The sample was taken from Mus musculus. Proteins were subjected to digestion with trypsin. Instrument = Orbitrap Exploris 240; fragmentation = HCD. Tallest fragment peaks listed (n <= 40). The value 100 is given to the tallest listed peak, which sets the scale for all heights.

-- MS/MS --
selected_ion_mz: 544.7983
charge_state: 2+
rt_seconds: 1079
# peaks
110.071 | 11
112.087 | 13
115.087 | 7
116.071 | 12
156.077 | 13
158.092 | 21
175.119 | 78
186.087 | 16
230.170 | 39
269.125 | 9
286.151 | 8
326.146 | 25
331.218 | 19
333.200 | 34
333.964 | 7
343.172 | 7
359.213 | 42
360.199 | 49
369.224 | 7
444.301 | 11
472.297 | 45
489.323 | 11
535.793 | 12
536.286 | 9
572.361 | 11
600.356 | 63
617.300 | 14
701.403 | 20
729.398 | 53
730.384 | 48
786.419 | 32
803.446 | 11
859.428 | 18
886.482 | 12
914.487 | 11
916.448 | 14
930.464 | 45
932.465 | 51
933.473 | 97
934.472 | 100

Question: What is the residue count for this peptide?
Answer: 7 residues in total.

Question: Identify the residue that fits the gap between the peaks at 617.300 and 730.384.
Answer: The peaks are 113.084 apart, matching leucine or isoleucine (L/I) with residue mass 113.084.

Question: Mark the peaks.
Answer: y1 175.119 | y3 360.199 | y5 617.300 | y6 730.384 | b1 359.213 | b2 472.297 | b3 600.356 | b4 729.398 | b5 786.419 | y1-NH3 158.092 | y2-NH3 286.151 | y3-NH3 343.172 | a1 331.218 | a2 444.301 | a3 572.361 | a4 701.403 | precursor-H2O++ 535.793 | precursor-NH3++ 536.286 | internal GQ 186.087 | immonium R-NH3 112.087 | tag ion 230.170

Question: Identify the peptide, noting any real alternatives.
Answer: [+229.1629]-ELQEGQR
Confidence: secure, 99%
Not ruled out: none in contention